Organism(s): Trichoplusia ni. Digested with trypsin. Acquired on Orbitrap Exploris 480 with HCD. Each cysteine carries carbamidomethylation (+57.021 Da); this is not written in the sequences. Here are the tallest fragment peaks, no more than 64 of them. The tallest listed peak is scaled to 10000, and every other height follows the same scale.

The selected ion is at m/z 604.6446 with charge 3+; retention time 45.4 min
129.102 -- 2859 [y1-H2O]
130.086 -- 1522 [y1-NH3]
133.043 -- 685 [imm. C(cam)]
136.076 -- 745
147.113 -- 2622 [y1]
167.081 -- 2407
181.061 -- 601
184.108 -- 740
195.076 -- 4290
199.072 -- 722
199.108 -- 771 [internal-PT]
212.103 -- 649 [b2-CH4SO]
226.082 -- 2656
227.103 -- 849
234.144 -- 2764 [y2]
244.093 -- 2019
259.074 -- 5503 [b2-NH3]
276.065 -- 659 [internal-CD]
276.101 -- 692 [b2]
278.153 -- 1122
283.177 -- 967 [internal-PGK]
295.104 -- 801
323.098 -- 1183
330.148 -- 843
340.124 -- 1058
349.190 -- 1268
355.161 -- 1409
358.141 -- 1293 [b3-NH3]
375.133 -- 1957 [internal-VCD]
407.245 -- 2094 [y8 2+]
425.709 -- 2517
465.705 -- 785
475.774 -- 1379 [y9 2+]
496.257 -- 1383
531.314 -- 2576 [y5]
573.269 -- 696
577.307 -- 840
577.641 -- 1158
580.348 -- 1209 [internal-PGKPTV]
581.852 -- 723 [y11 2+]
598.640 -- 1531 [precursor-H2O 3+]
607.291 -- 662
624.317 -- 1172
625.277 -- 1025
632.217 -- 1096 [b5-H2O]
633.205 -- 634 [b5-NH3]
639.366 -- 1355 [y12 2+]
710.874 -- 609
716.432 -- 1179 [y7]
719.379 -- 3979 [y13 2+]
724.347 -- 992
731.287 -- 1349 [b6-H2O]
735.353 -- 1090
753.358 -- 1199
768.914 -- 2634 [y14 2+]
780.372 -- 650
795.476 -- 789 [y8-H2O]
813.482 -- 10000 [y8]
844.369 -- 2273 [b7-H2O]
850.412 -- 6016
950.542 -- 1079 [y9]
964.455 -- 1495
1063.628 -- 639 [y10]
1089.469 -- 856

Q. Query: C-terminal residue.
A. Residue: lysine (K).

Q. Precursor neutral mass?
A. Applying (m/z − 1.00728) × 3 yields 1810.912 Da.

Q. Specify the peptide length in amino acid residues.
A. Residue count: 16.

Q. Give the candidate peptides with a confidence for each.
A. QM(ox)VCDVLHPGKPTVSK, firm